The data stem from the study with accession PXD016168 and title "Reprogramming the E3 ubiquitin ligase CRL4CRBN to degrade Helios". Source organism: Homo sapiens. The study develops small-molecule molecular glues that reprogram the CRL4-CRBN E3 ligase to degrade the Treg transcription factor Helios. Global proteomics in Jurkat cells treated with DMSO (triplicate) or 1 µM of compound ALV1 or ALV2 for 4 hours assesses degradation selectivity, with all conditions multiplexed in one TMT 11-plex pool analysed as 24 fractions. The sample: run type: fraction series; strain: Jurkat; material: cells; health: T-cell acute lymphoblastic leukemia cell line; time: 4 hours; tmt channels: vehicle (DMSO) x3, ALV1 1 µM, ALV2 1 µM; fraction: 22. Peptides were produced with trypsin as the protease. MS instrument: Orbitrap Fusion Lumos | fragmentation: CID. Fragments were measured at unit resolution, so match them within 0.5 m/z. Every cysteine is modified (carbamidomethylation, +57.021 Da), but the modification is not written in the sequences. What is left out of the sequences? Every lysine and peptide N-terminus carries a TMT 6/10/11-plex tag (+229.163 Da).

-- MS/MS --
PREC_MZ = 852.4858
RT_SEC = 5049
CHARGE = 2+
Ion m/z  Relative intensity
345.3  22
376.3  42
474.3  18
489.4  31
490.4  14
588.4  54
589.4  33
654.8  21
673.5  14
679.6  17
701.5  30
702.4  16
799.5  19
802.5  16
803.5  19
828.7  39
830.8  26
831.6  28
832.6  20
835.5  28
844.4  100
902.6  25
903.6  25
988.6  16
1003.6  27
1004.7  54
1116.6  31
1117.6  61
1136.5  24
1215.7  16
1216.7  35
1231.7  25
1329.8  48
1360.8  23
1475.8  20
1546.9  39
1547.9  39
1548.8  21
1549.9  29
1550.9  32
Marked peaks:
376.3  y_1+ +K
489.4  y_2+ +L
831.6  y_5+ +NEV
902.6  y_6+ +A
1003.6  y_7+ +T
1116.6  y_8+ +L
345.3  b_1+ +D
474.3  b_2+ +E
701.5  b_4+ +NL
802.5  b_5+ +T
1215.7  b_9+
673.5  a_4+
588.4  y_3+ or b_3+
844.4  precursor-NH3++
490.4  y_2+ isotope
702.4  b_4+ isotope
Likeliest peptide: DENLTANEVLK
Confidence: near certain, 99%
Also possible: none close
Elemental formula: C68[13C]8H128N16[15N]2O25
Precursor mass error: +3.7 ppm
From protein: Asparagine synthetase domain-containing protein 1 (ASNSD1, Q9NWL6)
Taxon: Homo sapiens
Precursor neutral mass: 1702.957 Da
Stretches of unproven order: N7-V9